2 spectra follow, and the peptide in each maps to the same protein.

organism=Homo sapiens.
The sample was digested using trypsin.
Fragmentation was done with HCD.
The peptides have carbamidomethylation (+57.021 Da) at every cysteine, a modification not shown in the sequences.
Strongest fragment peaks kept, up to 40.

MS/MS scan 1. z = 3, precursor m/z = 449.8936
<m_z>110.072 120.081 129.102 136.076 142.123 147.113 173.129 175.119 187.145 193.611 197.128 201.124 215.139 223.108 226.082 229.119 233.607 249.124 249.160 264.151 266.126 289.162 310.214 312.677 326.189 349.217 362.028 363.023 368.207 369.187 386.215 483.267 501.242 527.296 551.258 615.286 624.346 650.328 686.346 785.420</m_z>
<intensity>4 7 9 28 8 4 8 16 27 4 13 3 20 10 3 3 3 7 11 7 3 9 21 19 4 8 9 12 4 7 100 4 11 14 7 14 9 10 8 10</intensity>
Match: LTLYNQNDPNR (99%)
What each peak is:
* 136.076 = imm. Y
* 175.119 = y1
* 187.145 = a2
* 193.611 = y3++
* 197.128 = b2-H2O
* 215.139 = b2
* 289.162 = y2
* 310.214 = b3-H2O
* 368.207 = y3-H2O
* 369.187 = y3-NH3
* 386.215 = y3
* 501.242 = y4
* 615.286 = y5

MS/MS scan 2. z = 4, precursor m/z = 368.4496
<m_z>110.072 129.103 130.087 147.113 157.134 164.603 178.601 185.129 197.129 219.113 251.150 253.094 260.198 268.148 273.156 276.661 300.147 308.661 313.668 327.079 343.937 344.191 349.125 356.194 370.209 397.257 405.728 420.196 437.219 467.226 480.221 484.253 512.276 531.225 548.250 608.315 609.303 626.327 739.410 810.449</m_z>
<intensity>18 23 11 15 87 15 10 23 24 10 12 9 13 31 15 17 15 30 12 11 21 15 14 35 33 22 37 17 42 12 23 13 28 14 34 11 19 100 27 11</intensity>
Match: KSGM[Oxidation]QIALNDHLK (99%)
What each peak is:
* 110.072 = imm. H
* 129.103 = y1-H2O
* 130.087 = y1-NH3
* 147.113 = y1
* 157.134 = internal IA-CO
* 185.129 = internal IA
* 251.150 = internal HL
* 253.094 = internal DH
* 260.198 = y2
* 273.156 = b3
* 313.668 = y5++
* 356.194 = b4-CH4SO
* 370.209 = y6++
* 397.257 = y3
* 405.728 = y7++
* 420.196 = b4
* 480.221 = internal LNDH
* 484.253 = b5-CH4SO
* 531.225 = b5-NH3
* 548.250 = b5
* 608.315 = y5-H2O
* 609.303 = y5-NH3
* 626.327 = y5
* 739.410 = y6
* 810.449 = y7

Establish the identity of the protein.
Endothelin receptor type B (EDNRB, P24530).

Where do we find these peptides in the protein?
KSGMQIALNDHLK (304-316), LTLYNQNDPNR (347-357).

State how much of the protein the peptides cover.
Out of 442 residues, 24; that is 5%.